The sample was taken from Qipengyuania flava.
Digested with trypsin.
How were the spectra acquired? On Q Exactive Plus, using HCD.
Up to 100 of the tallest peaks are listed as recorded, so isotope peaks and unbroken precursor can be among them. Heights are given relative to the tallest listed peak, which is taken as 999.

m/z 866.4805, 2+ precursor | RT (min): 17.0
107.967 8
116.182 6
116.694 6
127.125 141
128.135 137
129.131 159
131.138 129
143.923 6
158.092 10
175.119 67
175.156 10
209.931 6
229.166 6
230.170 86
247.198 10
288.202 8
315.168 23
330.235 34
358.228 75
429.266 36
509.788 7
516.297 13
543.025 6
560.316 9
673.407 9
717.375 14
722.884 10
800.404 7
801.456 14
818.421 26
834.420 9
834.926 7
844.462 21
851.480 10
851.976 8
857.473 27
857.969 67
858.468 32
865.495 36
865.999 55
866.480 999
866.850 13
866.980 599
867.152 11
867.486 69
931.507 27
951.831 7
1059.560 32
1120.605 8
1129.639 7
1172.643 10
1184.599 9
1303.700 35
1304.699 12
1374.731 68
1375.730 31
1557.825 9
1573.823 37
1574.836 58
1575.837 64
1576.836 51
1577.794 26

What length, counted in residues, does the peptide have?
Peptide length = 14 residues.

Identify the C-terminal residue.
R, that is, arginine.

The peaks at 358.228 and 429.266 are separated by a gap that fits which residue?
The observed gap, 71.038, agrees with the residue mass of alanine (A), 71.037.

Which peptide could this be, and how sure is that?
[TMT6plex]-QASSNTIQISNAIR
Est. probability: 99%

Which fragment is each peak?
[(175.119, "y(1) +R"), (288.202, "y(2) +I"), (560.316, "y(5) +SNA"), (673.407, "y(6) +I"), (801.456, "y(7) +Q"), (1129.639, "y(10) +NTI"), (1303.700, "y(12) +SS"), (1374.731, "y(13) +A"), (358.228, "b(1) +[TMT6plex]-Q"), (429.266, "b(2) +A"), (516.297, "b(3) +S"), (717.375, "b(5) +SN"), (818.421, "b(6) +T"), (931.507, "b(7) +I"), (1059.560, "b(8) +Q"), (1172.643, "b(9) +I"), (1557.825, "b(13)"), (158.092, "y(1)-NH3"), (800.404, "b(6)-H2O"), (330.235, "a(1)"), (857.473, "precursor-H2O(2+)"), (857.969, "precursor-NH3(2+)"), (866.480, "precursor(2+)"), (315.168, "internal ISN"), (230.170, "tag ion"), (127.125, "reporter ion"), (128.135, "reporter ion"), (129.131, "reporter ion"), (131.138, "reporter ion"), (858.468, "precursor-NH3(2+) isotope"), (866.980, "precursor(2+) isotope"), (867.486, "precursor(2+) 2nd isotope"), (1304.699, "y(12) isotope"), (1375.730, "y(13) isotope")]

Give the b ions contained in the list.
b1, b2, b3, b5, b6, b7, b8, b9 and b13.